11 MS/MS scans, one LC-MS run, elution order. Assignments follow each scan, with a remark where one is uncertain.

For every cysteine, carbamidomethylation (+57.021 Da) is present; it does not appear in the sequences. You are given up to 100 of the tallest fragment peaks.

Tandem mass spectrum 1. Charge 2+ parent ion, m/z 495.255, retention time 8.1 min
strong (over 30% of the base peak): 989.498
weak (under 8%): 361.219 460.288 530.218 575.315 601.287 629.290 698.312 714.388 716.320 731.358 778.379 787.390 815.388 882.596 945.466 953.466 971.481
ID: (fo)-TERDVSVR
Confidence in the match: moderate, 80%
Alternatives: T(fo)ERDVSVR, very weak, 5%; anything else, very weak, 15%
Fragment assignments under the best match:
prec	989.50
b6	716.32
y5	575.32
a7	787.39
y4	460.29
b7	815.39
b4	530.22
b6-18	698.31
y6-17	714.39
y3	361.22
b5	629.29

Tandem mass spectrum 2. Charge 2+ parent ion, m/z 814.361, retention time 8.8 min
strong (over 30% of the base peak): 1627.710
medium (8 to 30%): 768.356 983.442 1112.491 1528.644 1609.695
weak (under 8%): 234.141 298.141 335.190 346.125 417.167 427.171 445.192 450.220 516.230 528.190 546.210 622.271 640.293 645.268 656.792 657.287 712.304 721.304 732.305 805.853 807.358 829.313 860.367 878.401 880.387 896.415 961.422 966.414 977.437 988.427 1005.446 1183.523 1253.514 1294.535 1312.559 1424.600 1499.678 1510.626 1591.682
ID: VSEEAESQQW(kyn)DTSK
Confidence in the match: strong, 90%
Alternatives: -
Calculated mass: 1626.7009 Da | Bond coverage: 12 of 13
Fragment assignments:
prec	1627.71
y8	983.44
y9	1112.49
y6	768.36
y13	1528.64
y5	640.29
b5	516.23
b6	645.27
y10	1183.52
y7	896.42
y4	450.22
y12^2+	721.30
y13-18	1510.63
y12-17	1424.60
b8	860.37
b4	445.19
prec-17^2+	805.85
b7	732.31
b9	988.43
y11	1312.56
b3-18	298.14
y7-18	878.40
y12-18^2+	712.30
y5-18	622.27
y8-17	966.41
SEE internal	346.13
y3	335.19
y11^2+	656.79
y2	234.14
y11-18	1294.54

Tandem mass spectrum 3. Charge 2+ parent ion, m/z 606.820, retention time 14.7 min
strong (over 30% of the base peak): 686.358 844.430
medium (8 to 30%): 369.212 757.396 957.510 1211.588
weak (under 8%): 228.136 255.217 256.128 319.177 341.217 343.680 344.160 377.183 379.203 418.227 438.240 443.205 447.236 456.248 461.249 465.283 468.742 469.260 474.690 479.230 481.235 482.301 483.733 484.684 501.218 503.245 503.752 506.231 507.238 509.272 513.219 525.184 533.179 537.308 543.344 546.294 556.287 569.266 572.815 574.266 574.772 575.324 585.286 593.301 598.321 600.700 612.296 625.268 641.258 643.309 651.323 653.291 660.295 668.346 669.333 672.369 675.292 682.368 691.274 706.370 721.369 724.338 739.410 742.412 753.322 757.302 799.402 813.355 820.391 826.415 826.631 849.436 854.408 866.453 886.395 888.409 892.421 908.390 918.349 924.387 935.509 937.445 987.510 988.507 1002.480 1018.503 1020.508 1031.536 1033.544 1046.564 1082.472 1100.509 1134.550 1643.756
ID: (fo)-AGVISAPQSQAR
Confidence in the match: very weak, 30%
Alternatives: anything else, moderate, 70%
Fragment assignments:
y8	844.43
y6	686.36
y9	957.51
y7	757.40
b4	369.21
b5-18	438.24
y6-17	669.33
y7^2+	379.20
y4	461.25
b5	456.25
b3	256.13
a3	228.14
y8-18	826.42
y6-18	668.35
b6-18	509.27
b11-18	1020.51
y6^2+	343.68
a4	341.22

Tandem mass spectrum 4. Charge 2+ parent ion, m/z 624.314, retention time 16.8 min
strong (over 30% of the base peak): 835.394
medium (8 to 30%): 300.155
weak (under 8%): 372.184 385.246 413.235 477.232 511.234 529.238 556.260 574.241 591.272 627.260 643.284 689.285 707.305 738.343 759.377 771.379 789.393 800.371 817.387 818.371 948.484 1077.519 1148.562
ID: VAEIPFNST(fo)NK
Confidence in the match: weak, 50%
Alternatives: VAEIPFNS(fo)TNK, weak, 40%
Fragment assignments under the best match:
y7	835.39
b3	300.16
y9	1077.52
y8	948.48
y7-17	818.37
y5	591.27
b4	413.24
y10	1148.56
a4	385.25
y6	738.34
y4	477.23
y5-17	574.24
y7-18	817.39
y3-18	372.18
PFNST(fo)N internal	689.29

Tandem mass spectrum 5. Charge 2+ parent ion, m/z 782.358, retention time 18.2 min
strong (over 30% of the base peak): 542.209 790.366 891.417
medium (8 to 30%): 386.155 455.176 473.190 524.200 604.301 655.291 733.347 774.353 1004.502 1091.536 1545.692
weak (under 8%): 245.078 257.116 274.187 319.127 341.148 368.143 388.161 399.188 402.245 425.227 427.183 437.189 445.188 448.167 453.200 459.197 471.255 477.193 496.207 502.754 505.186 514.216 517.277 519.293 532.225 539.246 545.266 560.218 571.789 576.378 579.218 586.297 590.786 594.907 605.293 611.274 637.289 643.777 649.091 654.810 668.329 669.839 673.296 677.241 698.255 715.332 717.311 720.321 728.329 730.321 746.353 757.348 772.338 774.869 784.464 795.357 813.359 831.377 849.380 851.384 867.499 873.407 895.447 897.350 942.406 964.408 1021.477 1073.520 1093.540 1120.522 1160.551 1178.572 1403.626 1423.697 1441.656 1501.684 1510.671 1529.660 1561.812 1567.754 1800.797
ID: (fo)-IDESSLTGESDQVR
Confidence in the match: strong, 90%
Alternatives: -
Calculated mass: 1562.7060 Da | Bond coverage: 11 of 13
Fragment assignments:
y8	891.42
y7	790.37
b5-18	542.21
b7	774.35
y10	1091.54
b6-18	655.29
y5	604.30
y9	1004.50
b3	386.16
b4-18	455.18
y6	733.35
b4	473.19
b5	560.22
b6	673.30
y4	517.28
b3-18	368.14
y11	1178.57
DE internal	245.08
y8-18	873.41
y3	402.25
a5	532.23
b8-18	813.36
b2	257.12
b8	831.38
a7	746.35
y10-18	1073.52
y6-18	715.33
y2	274.19
y11-18	1160.55
y9^2+	502.75
b9-18	942.41
y5-18	586.30

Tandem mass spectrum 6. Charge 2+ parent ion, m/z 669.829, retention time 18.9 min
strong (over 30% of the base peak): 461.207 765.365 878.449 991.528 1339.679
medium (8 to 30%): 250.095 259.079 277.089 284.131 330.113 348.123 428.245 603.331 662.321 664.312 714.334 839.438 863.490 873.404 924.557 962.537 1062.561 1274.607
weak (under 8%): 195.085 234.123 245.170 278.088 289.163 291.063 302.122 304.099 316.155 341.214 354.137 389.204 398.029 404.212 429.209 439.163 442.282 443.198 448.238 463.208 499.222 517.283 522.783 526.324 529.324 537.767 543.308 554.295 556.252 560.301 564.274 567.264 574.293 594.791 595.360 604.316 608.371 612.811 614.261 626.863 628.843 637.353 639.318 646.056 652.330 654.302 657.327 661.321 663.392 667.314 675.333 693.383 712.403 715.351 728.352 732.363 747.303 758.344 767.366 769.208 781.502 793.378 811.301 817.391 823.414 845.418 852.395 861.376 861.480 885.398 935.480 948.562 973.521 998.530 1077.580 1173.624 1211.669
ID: (fo)-M(ox)TAILTTDVSDK
Confidence in the match: weak, 50%
Alternatives: M(ox)T(fo)AILTTDVSDK, weak, 40%
Fragment assignments under the best match:
y8	878.45
y7	765.37
y9	991.53
b4	461.21
b3-18	330.11
b3	348.12
y6	664.31
y10	1062.56
b2-18	259.08
b2	277.09
b8-18	873.40
y4	448.24
y10-18^2+	522.78
b6	675.33
prec-17^2+	661.32
b4-18	443.20
b6-18	657.33
y9-18	973.52
b5	574.29

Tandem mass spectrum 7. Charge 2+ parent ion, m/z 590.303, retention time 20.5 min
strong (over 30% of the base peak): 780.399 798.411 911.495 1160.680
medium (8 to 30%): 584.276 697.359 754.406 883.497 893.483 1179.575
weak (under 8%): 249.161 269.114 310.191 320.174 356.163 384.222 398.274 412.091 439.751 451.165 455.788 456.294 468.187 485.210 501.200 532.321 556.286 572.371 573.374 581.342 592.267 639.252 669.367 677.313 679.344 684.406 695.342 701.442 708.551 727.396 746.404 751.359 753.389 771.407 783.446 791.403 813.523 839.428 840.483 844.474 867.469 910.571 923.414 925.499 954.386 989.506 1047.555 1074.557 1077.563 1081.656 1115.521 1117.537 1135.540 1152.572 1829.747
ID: (fo)-GGGREVITIYS
Confidence in the match: strong, 85%
Alternatives: anything else, very weak, 15%
Calculated mass: 1178.5932 Da | Bond coverage: 7 of 10
Fragment assignments:
b9	911.50
b8	798.41
b8-18	780.40
a9	883.50
b7	697.36
b6	584.28
b9-18	893.48
a7	669.37
y2	269.11
a6	556.29
b5	485.21
b10	1074.56
b5-17	468.19
b7-18	679.34
y10-17	1077.56
b4	356.16

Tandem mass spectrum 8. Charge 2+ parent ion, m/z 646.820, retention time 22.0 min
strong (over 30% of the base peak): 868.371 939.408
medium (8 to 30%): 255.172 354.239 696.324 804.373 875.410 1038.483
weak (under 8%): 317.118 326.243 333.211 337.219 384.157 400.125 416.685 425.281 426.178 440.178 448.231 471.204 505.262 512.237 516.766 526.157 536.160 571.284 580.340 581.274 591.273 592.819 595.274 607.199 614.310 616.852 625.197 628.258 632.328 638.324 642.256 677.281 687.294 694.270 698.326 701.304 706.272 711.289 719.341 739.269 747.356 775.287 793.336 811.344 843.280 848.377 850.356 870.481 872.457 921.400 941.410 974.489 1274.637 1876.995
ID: (fo)-ILVAGDTM(ox)DSVK
Confidence in the match: strong, 85%
Alternatives: anything else, very weak, 15%
Calculated mass: 1291.6330 Da | Bond coverage: 7 of 11
Fragment assignments:
y9	939.41
y8	868.37
y9-64	875.41
y6	696.32
y8-64	804.37
y10	1038.48
b3	354.24
b2	255.17
y9-18	921.40
a3	326.24
y7	811.34
y7-64	747.36
b4	425.28
y6-64	632.33
y8-18	850.36
y3	333.21
y7-18	793.34
y5	595.27
y8-17^2+	426.18

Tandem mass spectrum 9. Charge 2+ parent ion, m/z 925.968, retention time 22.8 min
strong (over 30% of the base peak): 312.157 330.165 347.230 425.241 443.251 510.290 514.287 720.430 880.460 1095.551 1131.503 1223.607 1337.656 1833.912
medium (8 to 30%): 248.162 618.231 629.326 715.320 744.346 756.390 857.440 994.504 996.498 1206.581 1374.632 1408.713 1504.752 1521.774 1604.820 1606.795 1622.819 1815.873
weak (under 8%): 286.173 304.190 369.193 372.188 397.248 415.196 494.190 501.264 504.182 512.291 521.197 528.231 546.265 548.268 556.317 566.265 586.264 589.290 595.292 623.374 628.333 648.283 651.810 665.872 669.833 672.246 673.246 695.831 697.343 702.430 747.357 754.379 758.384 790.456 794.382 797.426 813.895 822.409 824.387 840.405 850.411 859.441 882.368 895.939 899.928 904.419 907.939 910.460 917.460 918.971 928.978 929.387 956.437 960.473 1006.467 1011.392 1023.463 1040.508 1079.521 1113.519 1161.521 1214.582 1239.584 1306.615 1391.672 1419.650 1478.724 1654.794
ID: (fo)-SITIANQTNCPLYVTK
Confidence in the match: strong, 90%
Alternatives: -
Calculated mass: 1849.9244 Da | Bond coverage: 13 of 15
Fragment assignments:
b4-18	425.24
y9	1095.55
y6	720.43
b4	443.25
b5	514.29
b3	330.17
y4	510.29
y11	1337.66
b3-18	312.16
y10	1223.61
y3	347.23
b10	1131.50
y7	880.46
b7	756.39
y8	994.50
y14-18	1604.82
b8	857.44
y13	1521.77
y2	248.16
y14	1622.82
y13-17	1504.75
y10-17	1206.58
y15-18^2+	859.44
b8-17	840.41
prec-17^2+	917.46
y5	623.37
ANQT internal	415.20
y6-18	702.43
b6	628.33
y12-17	1391.67

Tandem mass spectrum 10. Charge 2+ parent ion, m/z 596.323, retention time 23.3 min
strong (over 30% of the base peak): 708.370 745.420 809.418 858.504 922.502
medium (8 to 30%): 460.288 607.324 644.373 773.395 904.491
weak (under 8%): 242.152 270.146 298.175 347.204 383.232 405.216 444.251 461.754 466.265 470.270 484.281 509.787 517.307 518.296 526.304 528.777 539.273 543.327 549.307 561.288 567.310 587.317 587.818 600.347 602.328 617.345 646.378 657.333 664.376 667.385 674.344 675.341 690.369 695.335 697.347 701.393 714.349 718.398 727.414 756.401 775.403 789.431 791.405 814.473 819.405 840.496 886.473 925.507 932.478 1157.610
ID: (fo)-GAILTTM(ox)LATR
Confidence in the match: moderate, 80%
Alternatives: anything else, very weak, 20%
Fragment assignments:
y7	809.42
y8	922.50
y7-64	745.42
y6	708.37
y8-64	858.50
y5	607.32
y6-64	644.37
y4	460.29
y8-18	904.49
b4	383.23
b3	270.15
b6-18	567.31
y7-18	791.41
prec-17^2+	587.82
y5-64	543.33
y8^2+	461.75
b7-18	714.35
b5	484.28
prec-18^2+	587.32
y3	347.20
a3	242.15
b5-18	466.27
y9^2+	518.30
y9-17^2+	509.79
y7^2+	405.22
y6-18	690.37

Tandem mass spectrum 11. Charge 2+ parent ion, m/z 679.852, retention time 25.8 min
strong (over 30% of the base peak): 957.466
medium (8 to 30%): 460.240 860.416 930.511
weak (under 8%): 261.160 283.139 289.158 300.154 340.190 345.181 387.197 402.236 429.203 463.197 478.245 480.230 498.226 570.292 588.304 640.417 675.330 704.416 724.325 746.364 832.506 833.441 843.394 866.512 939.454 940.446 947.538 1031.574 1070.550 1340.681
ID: (fo)-FLIPNASQPESK
Confidence in the match: strong, 85%
Alternatives: anything else, very weak, 15%
Calculated mass: 1357.6878 Da | Bond coverage: 7 of 11
Fragment assignments:
y9	957.47
y4	460.24
y8	860.42
y6	675.33
y7	746.36
y9-18	939.45
y5	588.30
y9-17	940.45
y10	1070.55
y5-18	570.29
b3	402.24
b2	289.16
PNA internal	283.14
a2	261.16
y8-17	843.39
y3-18	345.18

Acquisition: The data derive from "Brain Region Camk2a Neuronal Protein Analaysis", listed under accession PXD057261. The sample is from Mus musculus. Camk2a+ excitatory neurons in mice were labelled in vivo with a cell-type-specific BONCAT tool (mutant PheRS expressed under Camk2a-Cre), brain regions were dissected, and labelled nascent proteins were enriched and analysed by LC-MS. These runs compare cortex from a BONCAT transgenic mouse with a wild-type background control to identify labelled neuronal proteins. Brain tissue sonicated in urea/SDS lysis buffer, lipid and nucleic acid removal, pre-clearing, enrichment of azide-labelled proteins on DBCO agarose beads, digestion, desalting; nanoElute C18 25 cm, 32 min gradient, timsTOF Pro DDA-PASEF. The sample: extract: BONCAT-labelled protein enrichment (DBCO beads). The digestion used trypsin. Data were collected on timsTOF Pro.